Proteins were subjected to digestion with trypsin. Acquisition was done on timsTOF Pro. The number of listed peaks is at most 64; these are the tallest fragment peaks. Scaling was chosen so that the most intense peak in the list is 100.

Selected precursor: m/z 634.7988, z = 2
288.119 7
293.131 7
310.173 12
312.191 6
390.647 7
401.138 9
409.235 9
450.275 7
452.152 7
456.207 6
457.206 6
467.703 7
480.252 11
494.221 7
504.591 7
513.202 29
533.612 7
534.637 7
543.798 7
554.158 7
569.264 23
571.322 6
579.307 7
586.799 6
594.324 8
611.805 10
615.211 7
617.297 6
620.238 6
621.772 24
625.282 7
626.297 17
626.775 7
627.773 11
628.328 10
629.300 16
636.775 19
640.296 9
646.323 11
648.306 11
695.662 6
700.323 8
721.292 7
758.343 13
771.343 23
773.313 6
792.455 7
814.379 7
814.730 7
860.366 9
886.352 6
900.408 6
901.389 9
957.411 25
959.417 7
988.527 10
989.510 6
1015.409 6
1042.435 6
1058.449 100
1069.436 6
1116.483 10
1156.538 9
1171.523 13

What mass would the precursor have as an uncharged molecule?
That works out to 1267.583 Da: (m/z − 1.00728) × 2.

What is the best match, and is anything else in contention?
PLTGEMAC[Carbamidomethyl]VYK (0.99)

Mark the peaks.
310.17 → y2
409.24 → y3
569.26 → y4
640.30 → y5
771.34 → y6
900.41 → y7
957.41 → y8
1058.45 → y9
1171.52 → y10
312.19 → b3
629.30 → b6
700.32 → b7
860.37 → b8
959.42 → b9
480.25 → b5-H2O
626.30 → precursor-NH3^2
288.12 → int. TGE